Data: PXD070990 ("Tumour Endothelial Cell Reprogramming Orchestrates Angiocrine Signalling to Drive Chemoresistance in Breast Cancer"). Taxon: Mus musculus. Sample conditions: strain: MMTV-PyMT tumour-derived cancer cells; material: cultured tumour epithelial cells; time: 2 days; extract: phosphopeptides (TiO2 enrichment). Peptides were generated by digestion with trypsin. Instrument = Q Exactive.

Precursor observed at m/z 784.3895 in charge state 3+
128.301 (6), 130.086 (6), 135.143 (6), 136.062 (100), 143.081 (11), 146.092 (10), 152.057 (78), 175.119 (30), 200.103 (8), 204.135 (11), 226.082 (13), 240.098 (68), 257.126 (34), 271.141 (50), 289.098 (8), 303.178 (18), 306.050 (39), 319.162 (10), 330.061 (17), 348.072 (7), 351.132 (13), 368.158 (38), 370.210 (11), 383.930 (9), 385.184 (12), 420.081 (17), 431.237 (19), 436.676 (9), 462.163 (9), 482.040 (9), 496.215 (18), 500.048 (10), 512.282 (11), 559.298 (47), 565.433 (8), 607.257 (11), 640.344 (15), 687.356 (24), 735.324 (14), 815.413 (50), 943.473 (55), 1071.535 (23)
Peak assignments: 175.119 y1+ +R | 303.178 y2+ +Q | 431.237 y3+ +Q | 559.298 y4+ +Q | 687.356 y5+ +Q | 815.413 y6+ +Q | 943.473 y7+ +Q | 1071.535 y8+ +Q | 143.081 b2+ +AA | 271.141 b3+ +Q | 512.282 b5+ +LQ | 640.344 b6+ +Q | 370.210 internal-QLQ | 385.184 internal-QQQ
Best candidate: AAQLQQQQQQQQQQQQQQR
Probability correct: 0.99
Molecular formula: C93H155N37O35
Monoisotopic mass: 2350.1486 Da
Bond coverage: 12 of 18
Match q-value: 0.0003
Protein match: Protein Shroom4 (Shroom4, Q1W617)
Residues: 1108-1126
Protein's organism: Mus musculus
Order not shown by the fragments: L4-Q5